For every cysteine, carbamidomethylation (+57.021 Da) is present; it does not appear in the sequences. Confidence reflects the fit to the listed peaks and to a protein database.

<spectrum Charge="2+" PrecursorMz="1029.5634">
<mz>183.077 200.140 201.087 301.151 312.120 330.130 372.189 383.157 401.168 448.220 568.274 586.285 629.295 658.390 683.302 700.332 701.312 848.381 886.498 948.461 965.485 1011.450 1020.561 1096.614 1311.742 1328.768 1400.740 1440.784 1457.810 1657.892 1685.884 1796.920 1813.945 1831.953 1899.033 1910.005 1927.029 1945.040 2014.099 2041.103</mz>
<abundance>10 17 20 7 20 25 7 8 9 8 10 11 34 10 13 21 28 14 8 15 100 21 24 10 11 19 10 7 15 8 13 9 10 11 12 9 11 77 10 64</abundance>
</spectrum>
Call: LKETEESKARVEREQLL (0.99)
Mods: none; Elemental formula: C87H152N26O31; Calculated monoisotopic mass: 2057.1117 Da; Precursor error: +0.3 ppm; Bonds covered: 8 of 16; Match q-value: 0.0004; Protein match: ATP synthase F(0) complex subunit B2, mitochondrial (asb-2, Q19126); Location: 254-270; Protein's organism: Caenorhabditis elegans; Neutral mass: 2057.112 Da; Order not shown by the fragments: K2-E5, S7-R10, V11-E12, R13-E14
Annotated peaks:
m/z 658.390: y5
m/z 886.498: y7
m/z 1328.768: y11
m/z 1457.810: y12
m/z 1945.040: y16
m/z 1400.740: b12
m/z 1685.884: b14
m/z 1813.945: b15
m/z 1927.029: b16
m/z 1096.614: y9-NH3
m/z 1311.742: y11-NH3
m/z 1440.784: y12-NH3
m/z 1796.920: b15-NH3
m/z 1910.005: b16-NH3
m/z 1657.892: a14
m/z 1899.033: a16
m/z 1020.561: precursor-H2O++

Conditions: Source species: Caenorhabditis elegans. enzyme=chymotrypsin.